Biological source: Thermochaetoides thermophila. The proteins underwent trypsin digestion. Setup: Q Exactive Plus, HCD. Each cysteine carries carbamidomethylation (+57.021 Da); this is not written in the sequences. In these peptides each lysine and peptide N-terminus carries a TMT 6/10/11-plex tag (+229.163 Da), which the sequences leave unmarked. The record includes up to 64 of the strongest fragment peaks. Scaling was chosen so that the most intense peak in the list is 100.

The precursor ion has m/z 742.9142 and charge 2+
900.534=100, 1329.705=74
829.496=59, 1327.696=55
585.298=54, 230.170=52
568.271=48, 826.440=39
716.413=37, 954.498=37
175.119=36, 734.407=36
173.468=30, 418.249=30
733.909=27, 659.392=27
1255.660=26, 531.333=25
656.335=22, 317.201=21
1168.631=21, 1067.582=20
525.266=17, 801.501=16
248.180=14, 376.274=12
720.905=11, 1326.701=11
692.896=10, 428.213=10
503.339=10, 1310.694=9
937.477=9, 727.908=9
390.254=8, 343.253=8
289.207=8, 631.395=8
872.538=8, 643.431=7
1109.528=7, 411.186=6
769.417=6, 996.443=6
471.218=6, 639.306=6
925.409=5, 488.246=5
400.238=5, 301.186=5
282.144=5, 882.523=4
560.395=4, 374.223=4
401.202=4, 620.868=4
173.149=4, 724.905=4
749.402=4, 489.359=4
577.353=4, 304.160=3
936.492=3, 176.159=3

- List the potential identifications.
  STIQGLAPPSER
P(correct): 99%

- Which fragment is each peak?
  175.119 = y1+, 304.160 = y2+, 488.246 = y4+, 585.298 = y5+, 656.335 = y6+, 769.417 = y7+, 826.440 = y8+, 954.498 = y9+, 1067.582 = y10+, 1168.631 = y11+, 317.201 = b1+, 418.249 = b2+, 531.333 = b3+, 659.392 = b4+, 716.413 = b5+, 829.496 = b6+, 900.534 = b7+, 471.218 = y4-NH3+, 568.271 = y5-NH3+, 639.306 = y6-NH3+, 936.492 = y9-H2O+, 937.477 = y9-NH3+, 400.238 = b2-H2O+, 882.523 = b7-H2O+, 289.207 = a1+, 390.254 = a2+, 503.339 = a3+, 631.395 = a4+, 801.501 = a6+, 872.538 = a7+, 733.909 = p-H2O++, 734.407 = p-NH3++, 282.144 = PPS internal, 411.186 = PPSE internal, 230.170 = cleaved tag

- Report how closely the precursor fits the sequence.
  The error is -4.0 ppm relative to the theoretical m/z of 742.9171.

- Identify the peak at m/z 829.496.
  Peak at m/z 829.496, assigned b6+: the first 6 residues (STIQGL), charge 1+.